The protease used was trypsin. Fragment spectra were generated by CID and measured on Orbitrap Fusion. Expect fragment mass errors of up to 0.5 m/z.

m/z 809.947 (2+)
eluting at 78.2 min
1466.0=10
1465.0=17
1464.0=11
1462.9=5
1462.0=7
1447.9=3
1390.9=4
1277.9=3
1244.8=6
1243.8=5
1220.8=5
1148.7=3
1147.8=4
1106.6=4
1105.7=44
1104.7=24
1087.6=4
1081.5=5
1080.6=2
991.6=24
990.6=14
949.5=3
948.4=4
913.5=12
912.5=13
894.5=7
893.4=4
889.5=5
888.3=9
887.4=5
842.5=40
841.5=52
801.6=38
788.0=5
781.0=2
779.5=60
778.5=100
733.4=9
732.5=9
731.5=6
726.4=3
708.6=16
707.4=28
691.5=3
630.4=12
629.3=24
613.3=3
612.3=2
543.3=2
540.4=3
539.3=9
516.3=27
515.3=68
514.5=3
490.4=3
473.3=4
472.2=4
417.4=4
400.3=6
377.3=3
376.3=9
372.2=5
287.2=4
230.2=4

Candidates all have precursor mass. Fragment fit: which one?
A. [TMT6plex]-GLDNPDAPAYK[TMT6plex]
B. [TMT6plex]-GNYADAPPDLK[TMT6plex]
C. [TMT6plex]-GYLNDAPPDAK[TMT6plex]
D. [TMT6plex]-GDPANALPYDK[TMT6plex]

Best fit: A

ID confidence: 99%
Fragment ions: b_1 287.2 | a_2 372.2 | y_1 376.3 | y_1 isotope 377.3 | b_2 400.3 | b_3 515.3 | b_3 isotope 516.3 | y_2 539.3 | y_2 isotope 540.4 | b_4-NH3 612.3 | b_4 629.3 | b_4 isotope 630.4 | y_4 707.4 | y_4 isotope 708.6 | b_5 726.4 | y_5 778.5 | y_5 isotope 779.5 | b_6 841.5 | y_6 893.4 | b_7-H2O 894.5 | b_7 912.5 | y_7 990.6 | b_8-H2O 991.6 | b_9 1080.6 | y_8-NH3 1087.6 | y_8 1104.7